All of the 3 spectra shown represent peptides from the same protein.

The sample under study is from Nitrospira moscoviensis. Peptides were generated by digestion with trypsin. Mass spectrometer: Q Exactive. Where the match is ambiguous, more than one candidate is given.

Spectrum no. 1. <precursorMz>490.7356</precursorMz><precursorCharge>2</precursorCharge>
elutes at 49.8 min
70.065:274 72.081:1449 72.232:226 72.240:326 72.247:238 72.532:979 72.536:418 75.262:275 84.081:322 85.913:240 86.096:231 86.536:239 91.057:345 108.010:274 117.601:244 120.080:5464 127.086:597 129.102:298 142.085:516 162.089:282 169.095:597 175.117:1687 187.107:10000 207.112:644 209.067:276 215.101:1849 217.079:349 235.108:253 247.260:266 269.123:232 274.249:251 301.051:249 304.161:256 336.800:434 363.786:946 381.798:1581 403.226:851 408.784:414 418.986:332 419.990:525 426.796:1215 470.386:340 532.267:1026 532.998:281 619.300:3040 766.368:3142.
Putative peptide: DVFSEVER, probability 0.99
Peak identities: 72.081: Imm-V | 120.080: Imm-F | 175.117: y1 | 187.107: a2 | 207.112: int. FS-CO | 215.101: b2 | 217.079: int. SE | 235.108: int. FS | 304.161: y2 | 403.226: y3 | 532.267: y4 | 619.300: y5 | 766.368: y6

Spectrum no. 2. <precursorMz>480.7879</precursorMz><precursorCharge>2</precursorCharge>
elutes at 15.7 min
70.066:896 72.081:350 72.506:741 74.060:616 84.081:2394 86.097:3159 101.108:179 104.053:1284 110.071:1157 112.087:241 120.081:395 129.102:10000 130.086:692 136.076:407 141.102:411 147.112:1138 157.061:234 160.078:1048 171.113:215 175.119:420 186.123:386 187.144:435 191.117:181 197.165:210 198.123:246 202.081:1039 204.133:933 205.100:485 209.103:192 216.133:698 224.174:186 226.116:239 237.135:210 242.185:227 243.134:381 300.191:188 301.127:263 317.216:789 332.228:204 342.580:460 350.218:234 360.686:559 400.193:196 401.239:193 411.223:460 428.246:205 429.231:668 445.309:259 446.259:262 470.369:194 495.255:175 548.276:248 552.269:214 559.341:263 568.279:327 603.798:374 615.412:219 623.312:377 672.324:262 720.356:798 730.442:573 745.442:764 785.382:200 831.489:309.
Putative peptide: SKSVIEIGK, probability 0.99
Peak identities: 72.081: Imm-V | 84.081: Imm-K-NH3 | 86.097: Imm-L/I | 101.108: Imm-K | 129.102: y1-H2O | 130.086: y1-NH3 | 147.112: y1 | 186.123: y2-H2O | 198.123: b2-H2O | 204.133: y2 | 216.133: b2 | 300.191: y3-NH3 | 317.216: y3 | 428.246: y4-H2O | 429.231: y4-NH3 | 446.259: y4 | 559.341: y5 | 745.442: y7

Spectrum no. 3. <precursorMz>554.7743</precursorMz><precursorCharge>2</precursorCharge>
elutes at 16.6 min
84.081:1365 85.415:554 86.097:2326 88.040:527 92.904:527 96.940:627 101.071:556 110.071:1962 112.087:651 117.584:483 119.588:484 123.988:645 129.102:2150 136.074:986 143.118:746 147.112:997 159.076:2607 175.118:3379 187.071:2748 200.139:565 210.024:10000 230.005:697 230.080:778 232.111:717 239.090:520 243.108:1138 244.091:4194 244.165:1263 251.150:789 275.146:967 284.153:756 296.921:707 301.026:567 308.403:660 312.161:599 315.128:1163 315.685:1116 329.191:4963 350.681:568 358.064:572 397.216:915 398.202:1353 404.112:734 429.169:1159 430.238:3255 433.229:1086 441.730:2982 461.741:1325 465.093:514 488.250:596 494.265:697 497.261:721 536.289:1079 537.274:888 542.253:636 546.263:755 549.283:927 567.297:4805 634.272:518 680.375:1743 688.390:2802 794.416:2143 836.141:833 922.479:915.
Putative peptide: DAGANLHTPGR, probability 0.99
Peak identities: 86.097: Imm-L/I | 88.040: a1 | 110.071: Imm-H | 112.087: Imm-R-NH3 | 159.076: a2 | 175.118: y1 | 187.071: b2 | 243.108: int. GAN | 244.091: b3 | 251.150: int. LH | 275.146: y5-H2O(2+) | 284.153: y5(2+) | 312.161: y3-NH3 | 315.128: b4 | 329.191: y3 | 429.169: b5 | 430.238: y4 | 433.229: y8(2+) | 461.741: y9(2+) | 497.261: y10(2+) | 542.253: b6 | 546.263: precursor-NH3(2+) | 549.283: y5-H2O | 567.297: y5 | 680.375: y6 | 794.416: y7 | 922.479: y9

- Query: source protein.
  Bifunctional chorismate mutase/prephenate dehydratase (pheA, A0A0K2G777).

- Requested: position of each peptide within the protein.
  SKSVIEIGK (27-35), DAGANLHTPGR (41-51), DVFSEVER (124-131).

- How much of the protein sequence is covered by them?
  covered=28; length=358 residues; coverage=8%